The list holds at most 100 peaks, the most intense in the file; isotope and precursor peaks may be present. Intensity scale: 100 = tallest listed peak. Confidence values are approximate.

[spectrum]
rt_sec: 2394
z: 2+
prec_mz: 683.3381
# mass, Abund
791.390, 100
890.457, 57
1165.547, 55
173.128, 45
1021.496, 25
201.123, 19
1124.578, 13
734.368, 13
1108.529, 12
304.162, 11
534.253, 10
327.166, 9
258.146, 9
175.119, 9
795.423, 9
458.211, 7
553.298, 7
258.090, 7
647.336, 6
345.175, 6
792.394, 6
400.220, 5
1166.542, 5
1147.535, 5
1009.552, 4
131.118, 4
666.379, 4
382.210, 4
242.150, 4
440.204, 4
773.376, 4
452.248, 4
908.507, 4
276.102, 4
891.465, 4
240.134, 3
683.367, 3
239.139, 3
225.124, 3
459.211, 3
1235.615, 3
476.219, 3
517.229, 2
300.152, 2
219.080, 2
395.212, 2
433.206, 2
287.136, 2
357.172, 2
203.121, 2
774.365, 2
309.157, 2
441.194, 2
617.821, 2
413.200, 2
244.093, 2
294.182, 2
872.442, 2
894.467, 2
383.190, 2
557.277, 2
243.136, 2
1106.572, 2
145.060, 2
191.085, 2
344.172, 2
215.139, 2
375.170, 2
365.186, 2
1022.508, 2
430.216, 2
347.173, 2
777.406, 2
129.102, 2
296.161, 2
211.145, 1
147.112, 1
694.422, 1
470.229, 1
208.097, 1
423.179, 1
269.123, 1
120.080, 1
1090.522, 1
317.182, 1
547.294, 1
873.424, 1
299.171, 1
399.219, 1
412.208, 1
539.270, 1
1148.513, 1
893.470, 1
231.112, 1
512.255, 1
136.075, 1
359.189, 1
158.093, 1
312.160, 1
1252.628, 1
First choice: SLGSMVGSITEER, 0.99
Mods: none
Formula: C55H96N16O22S
Precursor mass error: +0.8 ppm
Cleavages seen: 11 of 12
Organism: Mus musculus
Specificity: one end was not made by the enzyme
Residues the ladder does not order: S1-L2
Identified fragments: 175.119 (y(1)) | 304.162 (y(2)) | 433.206 (y(3)) | 534.253 (y(4)) | 647.336 (y(5)) | 734.368 (y(6)) | 791.390 (y(7)) | 890.457 (y(8)) | 1021.496 (y(9)) | 1108.529 (y(10)) | 1165.547 (y(11)) | 201.123 (b(2)) | 258.146 (b(3)) | 345.175 (b(4)) | 476.219 (b(5)) | 158.093 (y(1)-NH3) | 287.136 (y(2)-NH3) | 517.229 (y(4)-NH3) | 773.376 (y(7)-H2O) | 774.365 (y(7)-NH3) | 872.442 (y(8)-H2O) | 873.424 (y(8)-NH3) | 1090.522 (y(10)-H2O) | 1147.535 (y(11)-H2O) | 240.134 (b(3)-H2O) | 327.166 (b(4)-H2O) | 458.211 (b(5)-H2O) | 557.277 (b(6)-H2O) | 173.128 (a(2)) | 317.182 (a(4)) | 145.060 (int. GS) | 191.085 (int. SM-CO) | 215.139 (int. IT) | 219.080 (int. SM) | 258.090 (int. GSM-H2O) | 276.102 (int. GSM) | 359.189 (int. GSIT) | 375.170 (int. GSMV) | 459.211 (b(5)-H2O isotope) | 792.394 (y(7) isotope) | 891.465 (y(8) isotope) | 1022.508 (y(9) isotope) | 1166.542 (y(11) isotope)

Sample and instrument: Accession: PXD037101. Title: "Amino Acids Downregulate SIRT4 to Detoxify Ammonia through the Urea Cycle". Derived from Mus musculus. Sample conditions: material: liver; extract: carbamyl-lysine peptide immunoenrichment. The protein sample was treated with trypsin for digestion. Mass spectrometer Orbitrap Fusion Lumos, fragmentation HCD.